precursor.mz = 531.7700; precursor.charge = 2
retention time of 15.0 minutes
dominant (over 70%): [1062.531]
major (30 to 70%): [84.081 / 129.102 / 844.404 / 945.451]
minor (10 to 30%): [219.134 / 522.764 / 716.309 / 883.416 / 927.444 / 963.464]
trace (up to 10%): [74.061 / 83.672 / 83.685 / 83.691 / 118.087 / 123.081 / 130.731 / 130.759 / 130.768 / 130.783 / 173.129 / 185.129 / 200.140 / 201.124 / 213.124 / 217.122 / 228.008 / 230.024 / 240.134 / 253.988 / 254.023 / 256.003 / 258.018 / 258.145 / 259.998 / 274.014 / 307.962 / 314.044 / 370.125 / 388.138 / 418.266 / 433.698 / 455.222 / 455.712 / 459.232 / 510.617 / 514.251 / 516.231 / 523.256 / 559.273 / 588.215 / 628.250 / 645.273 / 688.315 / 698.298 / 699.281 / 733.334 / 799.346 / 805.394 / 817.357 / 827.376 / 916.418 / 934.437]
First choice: KEEEEAKTV
How sure: 99%
Could also be: nothing close
Formula: C44H75N11O19
Calculated monoisotopic mass: 1061.5241 Da
Order not fixed by the main ion series: none
Ions assigned: imm. T = 74.061; imm. K-NH3 = 84.081; y(1) = 118.087; y(2)-H2O = 201.124; y(2) = 219.134; b(2)-H2O = 240.134; b(2) = 258.145; internal-EEE-H2O = 370.125; internal-EEE = 388.138; y(4) = 418.266; b(4) = 516.231; precursor-H2O++ = 522.764; precursor-NH3++ = 523.256; b(5)-NH3 = 628.250; b(5) = 645.273; a(6) = 688.315; b(6)-H2O = 698.298; b(6)-NH3 = 699.281; b(6) = 716.309; y(7) = 805.394; b(7)-NH3 = 827.376; b(7) = 844.404; y(8)-H2O = 916.418; b(8)-H2O = 927.444; y(8) = 934.437; b(8) = 945.451; precursor = 1062.531

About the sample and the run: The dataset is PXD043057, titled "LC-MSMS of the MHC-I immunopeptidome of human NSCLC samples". Derived from Homo sapiens. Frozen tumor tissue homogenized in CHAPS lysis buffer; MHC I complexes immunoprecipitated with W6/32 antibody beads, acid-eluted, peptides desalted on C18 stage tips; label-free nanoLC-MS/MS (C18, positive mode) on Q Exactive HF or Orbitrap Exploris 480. Experimental condition: material: lung tumor tissue; clinical group: non-small cell lung carcinoma; extract: MHC class I immunoprecipitation (W6/32), eluted peptides. Prep note: protease digestion skipped.